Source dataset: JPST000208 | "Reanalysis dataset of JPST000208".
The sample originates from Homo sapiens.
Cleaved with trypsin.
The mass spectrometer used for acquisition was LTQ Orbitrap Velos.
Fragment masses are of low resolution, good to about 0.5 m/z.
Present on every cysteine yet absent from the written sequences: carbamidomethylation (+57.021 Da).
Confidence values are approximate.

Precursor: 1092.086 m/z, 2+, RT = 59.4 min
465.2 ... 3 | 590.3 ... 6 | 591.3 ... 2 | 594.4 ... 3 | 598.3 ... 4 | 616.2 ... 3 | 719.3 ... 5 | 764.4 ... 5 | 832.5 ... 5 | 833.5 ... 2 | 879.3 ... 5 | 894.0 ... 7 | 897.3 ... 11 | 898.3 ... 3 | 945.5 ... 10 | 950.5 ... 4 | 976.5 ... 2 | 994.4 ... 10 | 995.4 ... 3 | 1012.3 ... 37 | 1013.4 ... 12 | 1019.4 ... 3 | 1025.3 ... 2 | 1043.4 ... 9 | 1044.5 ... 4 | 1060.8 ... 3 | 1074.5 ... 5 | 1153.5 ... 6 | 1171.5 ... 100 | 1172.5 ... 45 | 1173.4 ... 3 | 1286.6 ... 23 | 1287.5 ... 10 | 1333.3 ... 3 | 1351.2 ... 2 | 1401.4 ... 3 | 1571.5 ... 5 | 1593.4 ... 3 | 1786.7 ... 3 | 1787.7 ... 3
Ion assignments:
mz,ion
590.3,y5+
719.3,y6+
832.5,y7+
945.5,y8+
1074.5,y9+
1171.5,y10+
1286.6,y11+
1786.7,y17+
894.0,y17++
950.5,y18++
897.3,b10+
1012.3,b11+
1153.5,y10-H2O+
594.4,b7-H2O+
764.4,b9-H2O+
879.3,b10-H2O+
994.4,b11-H2O+
591.3,y5+ M+1
833.5,y7+ M+1
898.3,b10+ M+1
995.4,b11-H2O+ M+1
1013.4,b11+ M+1
1172.5,y10+ M+1
1287.5,y11+ M+1
1787.7,y17+ M+1
Match: IGIIGGTGLDDPEILEGRTEK, 0.99
Theoretical neutral mass: 2182.1481 Da | Cleavages seen: 9 of 20 | Source protein: S-methyl-5'-thioadenosine phosphorylase (MTAP, Q13126) | Species: Homo sapiens | Observed mass: 2182.157 Da